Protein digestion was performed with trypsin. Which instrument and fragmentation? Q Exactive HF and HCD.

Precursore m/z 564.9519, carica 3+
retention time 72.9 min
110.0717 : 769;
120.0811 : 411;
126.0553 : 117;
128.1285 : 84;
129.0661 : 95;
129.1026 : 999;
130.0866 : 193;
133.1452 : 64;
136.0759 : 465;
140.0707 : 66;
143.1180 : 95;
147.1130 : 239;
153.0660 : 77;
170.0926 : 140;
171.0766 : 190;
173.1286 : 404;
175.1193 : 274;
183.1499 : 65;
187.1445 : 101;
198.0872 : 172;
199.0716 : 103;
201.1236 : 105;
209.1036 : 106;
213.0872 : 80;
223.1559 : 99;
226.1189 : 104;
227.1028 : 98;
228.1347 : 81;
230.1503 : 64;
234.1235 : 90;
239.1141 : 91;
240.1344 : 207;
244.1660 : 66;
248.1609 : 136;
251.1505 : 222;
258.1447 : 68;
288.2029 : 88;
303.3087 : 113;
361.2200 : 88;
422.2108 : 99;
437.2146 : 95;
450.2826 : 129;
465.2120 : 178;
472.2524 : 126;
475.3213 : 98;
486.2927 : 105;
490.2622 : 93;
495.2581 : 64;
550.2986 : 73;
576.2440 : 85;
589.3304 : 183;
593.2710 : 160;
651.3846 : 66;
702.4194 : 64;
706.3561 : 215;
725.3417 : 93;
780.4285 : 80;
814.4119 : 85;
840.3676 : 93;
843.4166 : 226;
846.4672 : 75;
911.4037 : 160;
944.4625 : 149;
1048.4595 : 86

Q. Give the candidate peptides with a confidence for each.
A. QSLGSLYTHLQGC[+57.0215]TK, secure

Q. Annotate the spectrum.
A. 110.07 (imm H) | 129.10 (y1-H2O) | 130.09 (y1-NH3) | 136.08 (imm Y) | 147.11 (y1) | 198.09 (b2-H2O) | 199.07 (b2-NH3) | 230.15 (y2-H2O) | 240.13 (int SLG-H2O) | 248.16 (y2) | 258.14 (int SLG) | 422.21 (y7²⁺) | 465.21 (y4) | 576.24 (y5-NH3) | 593.27 (y5) | 706.36 (y6) | 843.42 (y7) | 944.46 (y8)

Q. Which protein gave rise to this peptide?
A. Envoplakin (Evpl, Q9D952), residues 223 to 237.

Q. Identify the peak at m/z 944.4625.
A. The ion observed at m/z 944.4625 is y8. It represents the last 8 residues (THLQGCTK), charge 1+.

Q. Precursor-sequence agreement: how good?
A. We calculate m/z 564.9506, so the error is +2.2 ppm.

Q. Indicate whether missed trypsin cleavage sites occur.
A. No missed cleavages.